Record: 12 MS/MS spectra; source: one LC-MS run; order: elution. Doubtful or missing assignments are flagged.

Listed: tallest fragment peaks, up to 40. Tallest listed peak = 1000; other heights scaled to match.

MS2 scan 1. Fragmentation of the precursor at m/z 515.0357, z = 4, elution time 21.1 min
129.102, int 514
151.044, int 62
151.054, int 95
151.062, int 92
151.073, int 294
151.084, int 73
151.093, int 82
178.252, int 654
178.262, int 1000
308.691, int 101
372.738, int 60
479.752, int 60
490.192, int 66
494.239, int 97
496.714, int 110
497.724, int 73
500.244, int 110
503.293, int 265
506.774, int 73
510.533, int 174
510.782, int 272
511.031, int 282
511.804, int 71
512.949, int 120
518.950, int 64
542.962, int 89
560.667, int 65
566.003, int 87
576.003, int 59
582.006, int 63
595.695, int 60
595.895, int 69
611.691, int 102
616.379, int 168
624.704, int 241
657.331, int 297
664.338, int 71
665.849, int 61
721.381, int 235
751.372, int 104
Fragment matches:
y4: 503.29
y5: 616.38
y5 2+: 308.69
y6 2+: 372.74
b11 2+: 657.33
b12 2+: 721.38
b13 3+: 518.95
precursor-H2O 4+: 510.53
precursor-NH3 4+: 510.78
precursor-NH3 4+ 13C: 511.03
Peptide call: QERKRAQSEAEKLAKER
Probability correct: 60%

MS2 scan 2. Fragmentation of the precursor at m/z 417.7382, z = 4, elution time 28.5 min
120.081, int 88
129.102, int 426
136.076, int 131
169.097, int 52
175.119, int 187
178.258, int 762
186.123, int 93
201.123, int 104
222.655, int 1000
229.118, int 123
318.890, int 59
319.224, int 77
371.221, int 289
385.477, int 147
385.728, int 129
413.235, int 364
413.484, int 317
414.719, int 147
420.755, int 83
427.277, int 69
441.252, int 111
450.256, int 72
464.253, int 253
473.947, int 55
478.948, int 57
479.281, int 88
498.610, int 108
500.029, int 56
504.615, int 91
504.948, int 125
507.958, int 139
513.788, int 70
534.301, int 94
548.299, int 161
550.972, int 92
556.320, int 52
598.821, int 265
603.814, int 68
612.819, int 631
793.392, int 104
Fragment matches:
y1: 175.12
y3 2+: 222.66
y6 2+: 371.22
y7 2+: 420.76
y9 2+: 513.79
y13 4+: 385.48
b7 2+: 414.72
b8 2+: 464.25
b10 2+: 548.30
b11 2+: 612.82
b13 3+: 498.61
y3-NH3: 427.28
y4-NH3: 556.32
b11-H2O 2+: 603.81
precursor-H2O 4+: 413.24
precursor-NH3 4+: 413.48
int(PA): 169.10
int(SI): 201.12
int(EV): 229.12
y13 4+ 13C: 385.73
Peptide call: ESIRRGEVPAELRR
Probability correct: 90%

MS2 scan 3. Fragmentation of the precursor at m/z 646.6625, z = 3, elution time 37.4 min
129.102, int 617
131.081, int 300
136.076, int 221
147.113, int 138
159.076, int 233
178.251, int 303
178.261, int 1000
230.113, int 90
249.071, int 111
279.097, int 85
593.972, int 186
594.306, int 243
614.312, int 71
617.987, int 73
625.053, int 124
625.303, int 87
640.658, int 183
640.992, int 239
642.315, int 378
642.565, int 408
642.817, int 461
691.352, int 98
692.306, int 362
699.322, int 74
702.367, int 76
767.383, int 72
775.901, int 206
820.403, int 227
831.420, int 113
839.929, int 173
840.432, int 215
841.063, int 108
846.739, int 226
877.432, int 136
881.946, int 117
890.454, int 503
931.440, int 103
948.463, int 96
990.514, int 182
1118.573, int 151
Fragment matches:
y1: 147.11
y6: 692.31
y7: 820.40
y8: 948.46
y11 2+: 702.37
y12 2+: 775.90
y13 2+: 839.93
y14 2+: 890.45
y14 3+: 593.97
b2: 159.08
b6: 691.35
b7: 877.43
b8: 990.51
b9: 1118.57
y1-H2O: 129.10
y8-NH3: 931.44
y12-NH3 2+: 767.38
y13-NH3 2+: 831.42
y14-NH3 2+: 881.95
a2: 131.08
precursor-H2O 3+: 640.66
precursor-NH3 3+: 640.99
int(TQ): 230.11
y14 3+ 13C: 594.31
y13 2+ 13C: 840.43
Peptide call: SATQFRWIQKGEETEK
Probability correct: 99%

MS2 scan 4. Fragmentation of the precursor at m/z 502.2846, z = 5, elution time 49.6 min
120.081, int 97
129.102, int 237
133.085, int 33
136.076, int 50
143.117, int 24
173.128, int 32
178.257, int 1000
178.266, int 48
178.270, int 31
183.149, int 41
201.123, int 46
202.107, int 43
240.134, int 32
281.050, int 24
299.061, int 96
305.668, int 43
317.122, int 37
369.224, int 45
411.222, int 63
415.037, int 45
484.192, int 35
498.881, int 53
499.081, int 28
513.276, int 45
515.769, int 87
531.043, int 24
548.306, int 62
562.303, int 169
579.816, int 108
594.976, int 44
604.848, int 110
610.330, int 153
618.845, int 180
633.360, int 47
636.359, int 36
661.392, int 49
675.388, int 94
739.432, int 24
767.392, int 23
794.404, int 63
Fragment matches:
y3: 369.22
y5: 513.28
y6: 610.33
y6 2+: 305.67
y9 2+: 515.77
y10 2+: 579.82
y11 2+: 636.36
b10 2+: 562.30
b11 2+: 618.85
b12 2+: 675.39
b13 2+: 739.43
b16 3+: 633.36
precursor-NH3 5+: 498.88
imm Y: 136.08
precursor-NH3 5+ 13C: 499.08
Peptide call: [Gln->pyro-Glu]-QPPRARITGYIIKYEKPGSPPR
Probability correct: 90%

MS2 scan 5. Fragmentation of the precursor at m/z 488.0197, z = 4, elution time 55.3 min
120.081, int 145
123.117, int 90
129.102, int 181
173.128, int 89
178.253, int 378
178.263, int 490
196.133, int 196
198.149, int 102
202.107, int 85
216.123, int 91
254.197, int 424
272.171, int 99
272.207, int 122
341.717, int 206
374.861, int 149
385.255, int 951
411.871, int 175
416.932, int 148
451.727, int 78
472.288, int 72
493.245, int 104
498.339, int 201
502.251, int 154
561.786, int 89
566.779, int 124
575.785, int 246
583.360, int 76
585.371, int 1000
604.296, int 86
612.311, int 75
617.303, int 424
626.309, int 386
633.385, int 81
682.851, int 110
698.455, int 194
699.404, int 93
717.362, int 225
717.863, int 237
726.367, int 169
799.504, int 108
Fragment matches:
y3: 385.26
y4: 498.34
y5: 585.37
y6: 698.46
y7: 799.50
b7 2+: 451.73
b8 2+: 502.25
b9 2+: 575.79
b10 2+: 626.31
b11 2+: 682.85
b12 2+: 726.37
b8-H2O 2+: 493.25
b9-H2O 2+: 566.78
b10-H2O 2+: 617.30
b12-H2O 2+: 717.36
imm F: 120.08
b12-H2O 2+ 13C: 717.86
Peptide call: TKDTYRHTFTLSLPRL
Probability correct: 90%

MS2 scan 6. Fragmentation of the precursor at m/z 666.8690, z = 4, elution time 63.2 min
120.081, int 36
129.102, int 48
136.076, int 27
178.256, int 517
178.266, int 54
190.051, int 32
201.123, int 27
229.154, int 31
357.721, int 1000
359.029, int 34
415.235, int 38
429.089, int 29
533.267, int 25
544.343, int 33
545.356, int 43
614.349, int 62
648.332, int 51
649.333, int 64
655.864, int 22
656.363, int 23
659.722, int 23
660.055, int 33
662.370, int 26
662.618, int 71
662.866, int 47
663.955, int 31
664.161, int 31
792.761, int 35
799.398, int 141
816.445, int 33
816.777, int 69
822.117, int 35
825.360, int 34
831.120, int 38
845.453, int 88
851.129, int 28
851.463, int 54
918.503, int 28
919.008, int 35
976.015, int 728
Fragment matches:
y6 2+: 357.72
y7 2+: 415.24
y12 2+: 655.86
y17 3+: 659.72
y22 3+: 822.12
y23 3+: 851.13
b2: 201.12
b17 2+: 918.50
b18 2+: 976.02
precursor-H2O 4+: 662.37
precursor-NH3 4+: 662.62
y12 2+ 13C: 656.36
y17 3+ 13C: 660.06
precursor-NH3 4+ 13C: 662.87
y23 3+ 13C: 851.46
b17 2+ 13C: 919.01
Peptide call: ISASAEELRQRLAPLAEDVRGNLR
Probability correct: 90%

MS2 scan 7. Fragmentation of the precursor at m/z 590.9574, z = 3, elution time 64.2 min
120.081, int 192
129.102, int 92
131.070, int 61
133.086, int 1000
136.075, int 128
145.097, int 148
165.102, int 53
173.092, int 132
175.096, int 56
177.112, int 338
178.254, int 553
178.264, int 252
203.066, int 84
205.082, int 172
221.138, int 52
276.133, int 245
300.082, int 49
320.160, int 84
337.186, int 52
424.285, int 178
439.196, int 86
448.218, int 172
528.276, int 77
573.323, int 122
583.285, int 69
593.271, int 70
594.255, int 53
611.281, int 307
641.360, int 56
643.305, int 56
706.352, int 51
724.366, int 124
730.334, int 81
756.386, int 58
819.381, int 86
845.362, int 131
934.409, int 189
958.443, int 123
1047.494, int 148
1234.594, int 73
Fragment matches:
y2: 205.08
y8: 819.38
y9: 934.41
y10: 1047.49
b2: 173.09
b3: 320.16
b4: 448.22
b5: 611.28
b6: 724.37
b5-H2O: 593.27
b5-NH3: 594.26
b6-H2O: 706.35
a2: 145.10
a5: 583.29
int(FQY): 439.20
imm F: 120.08
imm Y: 136.08
Peptide call: TAFQYIIDNKGIDSDA
Probability correct: 99%

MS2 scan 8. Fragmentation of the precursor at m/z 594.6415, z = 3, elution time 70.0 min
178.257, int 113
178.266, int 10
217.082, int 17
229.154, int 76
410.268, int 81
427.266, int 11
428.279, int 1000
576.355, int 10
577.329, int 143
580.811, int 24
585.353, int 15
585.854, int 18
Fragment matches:
y2: 229.15
a2: 217.08
Peptide call: DEDTIHIWKTNSLPL
Probability correct: 60%

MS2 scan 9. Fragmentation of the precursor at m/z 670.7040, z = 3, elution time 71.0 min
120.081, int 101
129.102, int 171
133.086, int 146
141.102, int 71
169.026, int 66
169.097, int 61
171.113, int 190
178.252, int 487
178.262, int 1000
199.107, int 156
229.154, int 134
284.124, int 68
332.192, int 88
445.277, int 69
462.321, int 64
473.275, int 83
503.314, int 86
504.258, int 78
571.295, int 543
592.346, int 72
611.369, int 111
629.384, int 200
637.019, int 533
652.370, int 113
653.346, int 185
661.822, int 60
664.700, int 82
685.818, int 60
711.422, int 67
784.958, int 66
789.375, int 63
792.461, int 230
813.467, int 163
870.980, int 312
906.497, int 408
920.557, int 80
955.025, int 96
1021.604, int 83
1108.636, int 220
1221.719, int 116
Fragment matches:
y3: 332.19
y4: 445.28
y5: 592.35
y7: 792.46
y8: 920.56
y9: 1021.60
y10: 1108.64
y11: 1221.72
y11 2+: 611.37
y13 2+: 711.42
y14 2+: 784.96
y15 2+: 813.47
y16 2+: 870.98
y17 2+: 906.50
y18 2+: 955.03
y18 3+: 637.02
b2: 199.11
b8: 789.38
y1-H2O: 129.10
a2: 171.11
precursor-H2O 3+: 664.70
int(PA-CO): 141.10
int(PA): 169.10
int(PAD): 284.12
imm F: 120.08
Peptide call: TPADGFTVLSTKSLFLGQK
Probability correct: 99%

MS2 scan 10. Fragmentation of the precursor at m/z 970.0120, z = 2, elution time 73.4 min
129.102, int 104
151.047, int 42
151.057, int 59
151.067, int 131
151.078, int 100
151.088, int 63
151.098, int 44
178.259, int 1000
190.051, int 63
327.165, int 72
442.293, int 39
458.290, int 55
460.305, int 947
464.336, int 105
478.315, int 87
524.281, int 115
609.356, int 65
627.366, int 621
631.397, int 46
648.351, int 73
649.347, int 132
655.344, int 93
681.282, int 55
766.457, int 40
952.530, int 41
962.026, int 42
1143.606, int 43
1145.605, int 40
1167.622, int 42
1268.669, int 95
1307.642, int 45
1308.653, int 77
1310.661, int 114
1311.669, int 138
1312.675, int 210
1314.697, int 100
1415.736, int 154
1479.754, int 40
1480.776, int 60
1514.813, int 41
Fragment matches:
y4: 327.17
y8: 766.46
y9: 952.53
y11: 1167.62
y12: 1268.67
y13: 1415.74
y14: 1514.81
b5: 524.28
b2-H2O: 151.05
Peptide call: [Gln->pyro-Glu]-QGQKVFTNTWAVRIPGGP
Probability correct: 90%

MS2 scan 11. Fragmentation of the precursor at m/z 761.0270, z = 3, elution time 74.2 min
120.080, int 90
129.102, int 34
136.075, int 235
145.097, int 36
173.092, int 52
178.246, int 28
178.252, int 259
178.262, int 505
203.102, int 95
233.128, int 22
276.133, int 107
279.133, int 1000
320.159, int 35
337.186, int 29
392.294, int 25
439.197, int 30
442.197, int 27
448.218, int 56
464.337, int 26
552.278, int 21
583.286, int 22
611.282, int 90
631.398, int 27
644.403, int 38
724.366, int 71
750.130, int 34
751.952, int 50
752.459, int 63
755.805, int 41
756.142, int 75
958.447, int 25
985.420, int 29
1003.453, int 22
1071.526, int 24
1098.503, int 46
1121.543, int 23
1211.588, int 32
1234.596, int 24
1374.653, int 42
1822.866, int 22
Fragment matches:
y2: 279.13
y3: 442.20
b2: 173.09
b3: 320.16
b4: 448.22
b5: 611.28
b6: 724.37
a2: 145.10
a5: 583.29
int(FQ): 276.13
int(FQY): 439.20
int(FQYI): 552.28
imm F: 120.08
imm Y: 136.08
Peptide call: TAFQYIIDNKGIDSDASYPY
Probability correct: 90%

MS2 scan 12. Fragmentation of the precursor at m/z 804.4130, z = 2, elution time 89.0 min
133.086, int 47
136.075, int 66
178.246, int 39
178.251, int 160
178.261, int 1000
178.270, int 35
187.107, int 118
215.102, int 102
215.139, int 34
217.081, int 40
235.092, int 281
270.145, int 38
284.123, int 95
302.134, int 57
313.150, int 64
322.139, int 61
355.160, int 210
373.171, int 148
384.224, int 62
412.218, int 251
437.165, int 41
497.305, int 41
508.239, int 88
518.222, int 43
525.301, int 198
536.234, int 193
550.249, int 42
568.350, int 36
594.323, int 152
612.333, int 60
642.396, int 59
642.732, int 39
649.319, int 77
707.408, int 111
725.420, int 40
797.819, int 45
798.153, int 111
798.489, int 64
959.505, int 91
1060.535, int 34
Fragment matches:
y2: 235.09
y9: 959.51
b2: 215.10
b3: 302.13
b4: 373.17
b5: 536.23
b6: 649.32
b10: 1060.54
y2-H2O: 217.08
b3-H2O: 284.12
b4-H2O: 355.16
b5-H2O: 518.22
a2: 187.11
a5: 508.24
int(PTN): 313.15
int(SAY): 322.14
int(PTNV): 412.22
int(PTNVI): 525.30
int(PTNVIS): 612.33
imm Y: 136.08
Peptide call: DVSAYIPTNVISITD
Probability correct: 99%

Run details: Material from Homo sapiens was analysed. Conditions of this sample: material: brain tumor tissue; clinical group: medulloblastoma; extract: HLA class II immunoprecipitation (Tü39 and L243). Digestion: none; peptides measured without protease treatment. MS instrument: Orbitrap Fusion Lumos | fragmentation: HCD.